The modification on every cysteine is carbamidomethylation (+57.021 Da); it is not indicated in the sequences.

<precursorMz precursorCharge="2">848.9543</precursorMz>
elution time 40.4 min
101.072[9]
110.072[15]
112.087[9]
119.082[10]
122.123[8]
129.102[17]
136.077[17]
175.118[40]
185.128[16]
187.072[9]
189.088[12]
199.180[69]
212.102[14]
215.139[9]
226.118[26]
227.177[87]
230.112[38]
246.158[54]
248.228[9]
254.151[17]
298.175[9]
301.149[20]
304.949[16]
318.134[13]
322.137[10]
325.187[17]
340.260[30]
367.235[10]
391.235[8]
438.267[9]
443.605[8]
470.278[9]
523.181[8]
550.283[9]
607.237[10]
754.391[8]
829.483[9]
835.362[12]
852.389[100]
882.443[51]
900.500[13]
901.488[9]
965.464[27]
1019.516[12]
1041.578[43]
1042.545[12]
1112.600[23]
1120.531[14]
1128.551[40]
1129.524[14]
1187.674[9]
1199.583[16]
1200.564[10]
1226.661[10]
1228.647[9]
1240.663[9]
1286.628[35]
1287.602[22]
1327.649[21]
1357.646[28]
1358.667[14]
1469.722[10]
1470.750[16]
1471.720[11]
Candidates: {"LIIASAYLPQHEDAR": "almost certain, 99%"}
Precursor error: -0.2 ppm
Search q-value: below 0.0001
Protein's organism: Mycobacterium tuberculosis
Precursor neutral mass: 1695.894 Da
Stretches of unproven order: P9-D13
Peak assignments: [(175.118, "y1"), (246.158, "y2"), (852.389, "y7"), (965.464, "y8"), (1128.551, "y9"), (1199.583, "y10"), (1286.628, "y11"), (1357.646, "y12"), (1470.750, "y13"), (227.177, "b2"), (340.260, "b3"), (835.362, "y7-17"), (199.180, "a2"), (185.128, "int IA"), (187.072, "int DA"), (226.118, "int PQ"), (101.072, "imm. Q"), (110.072, "imm. H"), (112.087, "imm. R-17"), (136.077, "imm. Y")]
Probable co-eluting peptide: TQAASQAPDLEVAIER [z=2] - b2 230.112, b3 301.149, y7 829.483, y10 1112.600, y11 1240.663

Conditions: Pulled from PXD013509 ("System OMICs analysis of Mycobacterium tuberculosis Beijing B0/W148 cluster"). organism=Mycobacterium tuberculosis. Proteogenomic and multi-omics characterisation of Mycobacterium tuberculosis strain RUS_B0, a representative of the Beijing B0/W148 cluster, compared with reference strain H37Rv. Label-free proteomics of cultured cells was combined with genome and RNA-seq data to find expression differences, correct gene start sites and identify new genes; the H37Rv proteome came from a separate dataset. The sample: material: cells; medium: Middlebrook 7H9 with OADC; extract: whole-cell lysate, in-gel trypsin digest. Peptides were produced with trypsin as the protease. The measurements were made on Q Exactive.